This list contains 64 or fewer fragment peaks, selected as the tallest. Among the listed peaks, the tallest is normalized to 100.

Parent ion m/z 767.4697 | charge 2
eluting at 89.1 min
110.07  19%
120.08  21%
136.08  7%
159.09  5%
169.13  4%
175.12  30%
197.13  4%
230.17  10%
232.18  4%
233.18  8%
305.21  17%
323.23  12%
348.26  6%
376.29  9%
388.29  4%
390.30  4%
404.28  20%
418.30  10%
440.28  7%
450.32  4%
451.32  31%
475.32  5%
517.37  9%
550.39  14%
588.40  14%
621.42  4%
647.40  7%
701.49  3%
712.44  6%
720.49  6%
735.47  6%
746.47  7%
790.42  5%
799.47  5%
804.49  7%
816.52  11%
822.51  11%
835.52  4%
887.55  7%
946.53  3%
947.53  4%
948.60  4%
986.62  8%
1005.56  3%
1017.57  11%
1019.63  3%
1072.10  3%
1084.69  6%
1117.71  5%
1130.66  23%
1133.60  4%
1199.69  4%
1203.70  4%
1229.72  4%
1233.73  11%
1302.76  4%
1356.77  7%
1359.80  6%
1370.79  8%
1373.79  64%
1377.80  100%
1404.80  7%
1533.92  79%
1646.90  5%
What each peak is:
y1 175.12
y6 712.44
y7 799.47
y8 946.53
y9 1017.57
y10 1130.66
b1 404.28
b2 517.37
b3 588.40
b4 735.47
b5 822.51
b5-H2O 804.49
a1 376.29
p 1533.92
immonium F 120.08
tag ion 305.21
Match: (+304.21)-VLAFSPVIIDR (confidence 99%)
Modified residues: a TMTpro tag on the N-terminus | Elemental formula: C66[13C]7H121N15[15N]2O18 | Protein: Caspase recruitment domain-containing protein 19 (Card19, A0A0G2K7J6) | Neutral mass: 1532.925 Da

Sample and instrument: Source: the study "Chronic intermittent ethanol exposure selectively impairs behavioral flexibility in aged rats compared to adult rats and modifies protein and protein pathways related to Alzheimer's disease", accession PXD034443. The sample was obtained from Rattus norvegicus. Experimental condition: material: hippocampus; time: aged (70 weeks old at start); tmt mix: ethanol gavage and water gavage rats; fraction: 18. Cleavage enzyme: trypsin. Instrument of acquisition: Q Exactive HF.